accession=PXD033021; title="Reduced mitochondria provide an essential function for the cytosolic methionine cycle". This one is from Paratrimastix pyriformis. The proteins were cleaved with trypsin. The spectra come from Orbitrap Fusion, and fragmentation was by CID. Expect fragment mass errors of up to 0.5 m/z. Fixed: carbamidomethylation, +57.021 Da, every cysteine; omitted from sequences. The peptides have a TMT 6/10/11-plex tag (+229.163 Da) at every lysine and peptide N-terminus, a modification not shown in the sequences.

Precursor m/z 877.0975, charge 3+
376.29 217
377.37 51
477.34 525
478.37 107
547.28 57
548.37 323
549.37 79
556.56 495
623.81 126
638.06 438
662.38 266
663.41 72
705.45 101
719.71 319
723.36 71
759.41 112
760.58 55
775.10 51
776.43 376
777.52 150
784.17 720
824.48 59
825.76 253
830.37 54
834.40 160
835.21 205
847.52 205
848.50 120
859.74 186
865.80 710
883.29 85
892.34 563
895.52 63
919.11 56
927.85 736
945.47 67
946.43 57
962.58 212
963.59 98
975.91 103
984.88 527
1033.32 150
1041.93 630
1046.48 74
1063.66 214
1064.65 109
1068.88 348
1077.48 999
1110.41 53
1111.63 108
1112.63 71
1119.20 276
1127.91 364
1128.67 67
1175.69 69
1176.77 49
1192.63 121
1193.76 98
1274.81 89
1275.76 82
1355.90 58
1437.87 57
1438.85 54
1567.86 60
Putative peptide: EHNLTATDYYETDANNATK
Probability correct: 99%
Theoretical neutral mass: 2628.2709 Da
Precursor error: -0.1 ppm
Cleavages seen: 14 of 18
Identified fragments:
ion	m/z
y1	376.29
y2	477.34
y3	548.37
y4	662.38
y5	776.43
y6	847.52
y7	962.58
y8	1063.66
y9	1192.63
b4	723.36
b5	824.48
b6	895.52
b8	1111.63
b8++	556.56
b9++	638.06
b10	1437.87
b10++	719.71
b11++	784.17
b12++	834.40
b13++	892.34
b14++	927.85
b15++	984.88
b16++	1041.93
b17++	1077.48
b18++	1127.91
y5-NH3	759.41
y6-NH3	830.37
y8-NH3	1046.48
b4-H2O	705.45
b11-H2O++	775.10
b15-NH3++ or b15-H2O++	975.91
y1 13C	377.37
y2 13C	478.37
y3 13C	549.37
y4 13C	663.41
y5-NH3 13C	760.58
y5 13C	777.52
y6 13C	848.50
y7 13C	963.59
y8 13C	1064.65
b8 13C	1112.63
y9 13C	1193.76
b10 13C	1438.85